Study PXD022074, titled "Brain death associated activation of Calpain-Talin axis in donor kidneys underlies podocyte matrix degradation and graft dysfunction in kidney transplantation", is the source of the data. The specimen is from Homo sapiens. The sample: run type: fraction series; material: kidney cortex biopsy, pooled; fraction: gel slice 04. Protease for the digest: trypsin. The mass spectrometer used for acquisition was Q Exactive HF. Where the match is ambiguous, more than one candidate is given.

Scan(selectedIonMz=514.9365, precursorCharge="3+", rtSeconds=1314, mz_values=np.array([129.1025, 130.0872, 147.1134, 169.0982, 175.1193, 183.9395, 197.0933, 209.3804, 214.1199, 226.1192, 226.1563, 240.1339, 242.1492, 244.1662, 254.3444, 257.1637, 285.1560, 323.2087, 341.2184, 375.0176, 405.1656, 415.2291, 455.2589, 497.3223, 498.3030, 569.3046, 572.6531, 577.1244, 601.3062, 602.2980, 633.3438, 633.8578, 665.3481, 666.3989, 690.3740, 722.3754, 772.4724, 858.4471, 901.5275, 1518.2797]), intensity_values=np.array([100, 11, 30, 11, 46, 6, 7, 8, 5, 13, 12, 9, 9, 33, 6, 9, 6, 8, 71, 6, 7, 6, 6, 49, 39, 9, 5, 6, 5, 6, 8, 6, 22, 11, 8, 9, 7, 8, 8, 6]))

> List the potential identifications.
VNKDDIQKM[Oxidation]NPPK
How sure: 99%

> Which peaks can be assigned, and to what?
147.1134,y1
244.1662,y2
341.2184,y3
455.2589,y4
602.2980,y5
858.4471,y7
601.3062,y10^2
665.3481,y11^2
722.3754,y12^2
214.1199,b2
129.1025,y1-18
130.0872,y1-17
226.1563,y2-18
323.2087,y3-18
666.3989,y6-64
569.3046,y10-64^2
633.3438,y11-64^2
690.3740,y12-64^2
197.0933,b2-17

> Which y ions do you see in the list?
y1, y2, y3, y4, y5, y7, y10, y11 and y12.

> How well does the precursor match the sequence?
A theoretical m/z of 514.9363 puts the error at +0.3 ppm.

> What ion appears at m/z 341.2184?
The peak at m/z 341.2184 belongs to y3, i.e. the last 3 residues (PPK), charge 1+.

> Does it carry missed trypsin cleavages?
Yes, 2: after K3 and K8.